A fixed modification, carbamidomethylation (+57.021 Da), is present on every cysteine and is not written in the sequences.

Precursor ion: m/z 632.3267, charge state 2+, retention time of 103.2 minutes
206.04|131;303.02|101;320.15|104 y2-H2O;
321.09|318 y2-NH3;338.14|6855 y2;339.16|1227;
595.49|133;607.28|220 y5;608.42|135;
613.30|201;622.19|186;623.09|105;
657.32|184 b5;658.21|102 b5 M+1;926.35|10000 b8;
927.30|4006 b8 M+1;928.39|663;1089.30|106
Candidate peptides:
1. [-17.0265]-QYLLRPGDYR (90%)
Chemical formula: C58H86N16O16 | Error: -1.5 ppm | Intensity explained: 88% | Backbone bonds with an ion: 2 of 9 | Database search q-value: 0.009 | Protein match: Gamma-crystallin A (Cryga, P10065) | Protein's organism: Rattus norvegicus | Stretches of unproven order: Q1-R5, P6-D8, Y9-R10

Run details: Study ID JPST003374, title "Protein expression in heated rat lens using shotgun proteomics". Conditions of this sample: material: lens. For digestion, trypsin was used. Spectra from LTQ Orbitrap, fragmentation method CID. Expect fragment mass errors of up to 0.5 m/z.